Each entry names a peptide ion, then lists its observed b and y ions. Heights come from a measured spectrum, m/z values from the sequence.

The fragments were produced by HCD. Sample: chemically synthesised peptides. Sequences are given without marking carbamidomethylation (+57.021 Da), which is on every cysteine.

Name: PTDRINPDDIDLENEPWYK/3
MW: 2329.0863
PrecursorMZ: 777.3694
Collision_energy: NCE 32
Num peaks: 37
147.113 14 y1+
199.108 5 b2+
292.164 4 b5++
310.176 24 y2+
314.135 2 b3+
349.185 15 b6++
397.711 2 b7++
455.225 21 b8++
470.236 8 b4+
496.255 7 y3+
512.738 100 b9++
539.764 1 y8++
569.280 6 b10++
583.320 12 b5+
593.308 87 y4+
626.794 57 b11++
683.336 5 b12++
697.363 77 b6+
711.333 4 y11++
722.351 13 y5+
747.857 2 b13++
804.879 1 b14++
817.373 2 y13++
836.394 37 y6+
869.400 1 b15++
909.442 13 b8+
965.436 43 y7+
1024.469 84 b9+
1066.500 2 y17++
1078.520 23 y8+
1117.024 2 y18++
1137.553 9 b10+
1193.547 37 y9+
1252.580 33 b11+
1306.631 5 y10+
1365.664 2 b12+
1421.658 4 y11+

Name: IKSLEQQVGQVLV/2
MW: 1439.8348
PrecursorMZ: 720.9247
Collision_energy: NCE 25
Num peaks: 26
118.086 3 y1+
231.170 71 y2+
242.186 12 b2+
329.218 3 b3+
330.239 9 y3+
442.302 4 b4+
463.769 3 b8++
492.280 2 b9++
515.319 6 y5+
556.309 66 b10++
571.345 14 b5+
605.843 100 b11++
614.387 5 y6+
662.385 35 b12++
699.404 10 b6+
742.446 4 y7+
827.462 11 b7+
870.504 4 y8+
926.531 30 b8+
983.552 9 b9+
999.547 2 y9+
1111.611 38 b10+
1112.631 13 y10+
1199.663 3 y11+
1210.679 58 b11+
1323.763 3 b12+

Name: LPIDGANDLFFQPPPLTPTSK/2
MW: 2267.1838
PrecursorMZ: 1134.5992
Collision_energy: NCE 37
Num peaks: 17
147.113 4 y1+
211.144 33 b2+
234.145 21 y2+
324.228 3 b3+
335.193 12 y3+
432.245 69 y4+
439.255 11 b4+
533.293 20 y5+
533.301 20 y10++
567.314 5 b6+
681.357 3 b7+
743.430 23 y7+
796.384 23 b8+
840.483 54 y8+
909.468 4 b9+
937.535 100 y9+
1056.536 5 b10+

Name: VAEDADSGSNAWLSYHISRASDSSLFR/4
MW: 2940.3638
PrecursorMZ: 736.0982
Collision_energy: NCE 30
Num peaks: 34
171.113 92 b2+
175.119 18 y1+
300.155 18 b3+
415.182 20 b4+
486.219 10 b5+
542.606 5 y14+++
563.286 16 y10++
580.301 6 y15+++
601.246 5 b6+
609.336 23 y5+
619.828 12 y11++
642.327 14 y16+++
666.006 6 y17+++
688.357 33 y12++
704.020 11 y18+++
733.031 17 y19+++
752.038 42 y20+++
769.889 24 y13++
781.049 42 y21+++
813.405 100 y14++
819.391 37 y22+++
843.070 23 y23+++
869.947 95 y15++
881.413 30 y24+++
924.427 21 y25+++
948.106 11 y26+++
962.987 72 y16++
998.505 31 y17++
1017.412 8 b11+
1055.527 24 y18++
1099.043 10 y19++
1127.554 22 y20++
1171.070 15 y21++
1228.583 10 y22++

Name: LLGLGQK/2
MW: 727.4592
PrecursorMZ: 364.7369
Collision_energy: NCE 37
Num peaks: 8
147.113 59 y1+
227.175 17 b2+
275.171 21 y2+
284.197 12 b3+
332.193 98 y3+
445.277 23 y4+
502.298 100 y5+
615.382 31 y6+

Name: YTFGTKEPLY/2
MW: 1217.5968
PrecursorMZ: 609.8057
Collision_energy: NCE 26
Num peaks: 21
182.081 68 y1+
265.118 57 b2+
295.165 6 y2+
392.218 18 y3+
414.200 2 b7++
462.727 34 b8++
469.208 1 b4+
477.750 9 y8++
519.269 11 b9++
521.261 4 y4+
528.274 5 y9++
570.256 3 b5+
649.356 8 y5+
698.351 4 b6+
750.403 11 y6+
807.425 42 y7+
827.393 26 b7+
924.446 11 b8+
954.493 100 y8+
1037.530 59 b9+
1055.541 16 y9+

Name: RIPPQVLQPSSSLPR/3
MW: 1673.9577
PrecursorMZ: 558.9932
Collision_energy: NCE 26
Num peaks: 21
175.119 1 y1+
270.192 7 b2+
272.172 3 y2+
296.682 16 b5++
346.216 27 b6++
367.245 1 b3+
372.206 28 y7++
385.256 1 y3+
402.758 9 b7++
466.787 9 b8++
472.288 1 y4+
559.320 49 y5+
592.357 34 b5+
646.352 7 y6+
691.425 50 b6+
703.394 2 y13++
743.405 100 y7+
804.509 16 b7+
871.463 18 y8+
932.568 15 b8+
984.547 4 y9+

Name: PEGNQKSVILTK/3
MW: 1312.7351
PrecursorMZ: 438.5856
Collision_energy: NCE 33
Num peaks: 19
147.113 86 y1+
227.103 45 b2+
248.160 100 y2+
284.124 11 b3+
361.245 53 y3+
371.180 20 b7++
398.167 29 b4+
420.714 15 b8++
474.329 45 y4+
477.256 11 b9++
526.226 23 b5+
544.327 28 y10++
608.848 69 y11++
654.321 15 b6+
660.429 85 y6+
741.353 6 b7+
788.524 13 y7+
840.421 11 b8+
953.505 6 b9+

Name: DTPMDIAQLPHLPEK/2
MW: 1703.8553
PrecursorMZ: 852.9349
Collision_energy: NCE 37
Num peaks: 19
147.113 18 y1+
217.082 6 b2+
276.155 9 y2+
373.208 100 y3+
445.175 7 b4+
486.292 32 y4+
560.202 4 b5+
623.351 12 y5+
673.286 3 b6+
720.404 84 y6+
744.323 3 b7+
744.898 3 y13++
833.488 19 y7+
961.547 12 y8+
985.466 4 b9+
1032.584 45 y9+
1145.668 16 y10+
1260.695 20 y11+
1391.735 8 y12+

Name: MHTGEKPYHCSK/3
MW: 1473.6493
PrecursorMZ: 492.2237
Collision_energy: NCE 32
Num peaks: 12
147.113 65 y1+
269.107 100 b2+
370.154 9 b3+
394.175 26 y3+
396.179 33 y6++
460.226 22 y7++
531.234 34 y4+
553.258 29 y9++
603.782 69 y10++
672.312 25 y11++
694.298 11 y5+
791.350 75 y6+

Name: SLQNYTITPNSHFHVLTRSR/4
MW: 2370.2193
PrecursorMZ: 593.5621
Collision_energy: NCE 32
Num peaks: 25
175.119 5 y1+
201.123 18 b2+
329.182 7 b3+
366.230 1 y6++
413.895 1 y10+++
434.759 2 y7++
443.225 4 b4+
451.909 2 y11+++
484.260 42 y12+++
508.293 6 y8++
517.943 36 y13+++
547.599 1 b14+++
555.638 4 y14+++
576.823 5 y9++
589.320 7 y15+++
606.288 5 b5+
620.339 9 y10++
643.674 5 y16+++
677.360 8 y11++
724.375 2 y18+++
725.887 100 y12++
776.411 76 y13++
832.953 35 y14++
883.476 33 y15++
965.008 6 y16++